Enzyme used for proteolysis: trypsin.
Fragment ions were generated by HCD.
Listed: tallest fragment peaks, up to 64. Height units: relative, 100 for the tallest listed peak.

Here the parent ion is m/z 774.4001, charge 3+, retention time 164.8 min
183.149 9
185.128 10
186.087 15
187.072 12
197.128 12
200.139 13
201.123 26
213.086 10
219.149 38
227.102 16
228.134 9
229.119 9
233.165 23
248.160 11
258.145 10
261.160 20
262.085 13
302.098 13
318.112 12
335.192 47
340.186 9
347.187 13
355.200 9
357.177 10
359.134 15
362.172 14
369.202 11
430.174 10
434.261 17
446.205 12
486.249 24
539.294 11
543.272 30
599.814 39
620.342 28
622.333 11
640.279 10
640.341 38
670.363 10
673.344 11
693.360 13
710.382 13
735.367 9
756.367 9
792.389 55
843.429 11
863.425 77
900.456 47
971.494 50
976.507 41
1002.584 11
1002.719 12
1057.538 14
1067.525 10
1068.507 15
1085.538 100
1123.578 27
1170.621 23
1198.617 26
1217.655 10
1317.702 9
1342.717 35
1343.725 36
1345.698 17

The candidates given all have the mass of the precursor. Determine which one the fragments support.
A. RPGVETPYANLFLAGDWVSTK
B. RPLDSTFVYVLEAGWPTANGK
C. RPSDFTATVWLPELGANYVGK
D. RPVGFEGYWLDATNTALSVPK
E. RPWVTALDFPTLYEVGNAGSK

A, i.e. RPGVETPYANLFLAGDWVSTK. The number of matched b and y ions is 21 for A, 1 for B, 0 for C, 0 for D and 0 for E.

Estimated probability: 0.99
Matched peaks: 185.128 internal LA | 186.087 internal AN | 200.139 internal NL-CO | 201.123 internal VE-CO | 228.134 internal NL | 229.119 internal VE | 233.165 internal LF-CO | 248.160 y2 | 261.160 internal LF | 335.192 y3 | 357.177 internal LAGD | 359.134 internal GDW | 362.172 internal TPY | 369.202 b7++ | 430.174 internal AGDW | 434.261 y4 | 446.205 internal PYAN | 486.249 b9++ | 539.294 b5 | 543.272 b10++ | 599.814 b11++ | 620.342 y5 | 622.333 b6-H2O | 640.341 b6 | 673.344 b12++ | 735.367 y6 | 792.389 y7 | 863.425 y8 | 900.456 b8 | 971.494 b9 | 976.507 y9 | 1057.538 a10 | 1067.525 b10-H2O | 1068.507 b10-NH3 | 1085.538 b10 | 1123.578 y10 | 1170.621 a11 | 1198.617 b11 | 1317.702 a12 | 1345.698 b12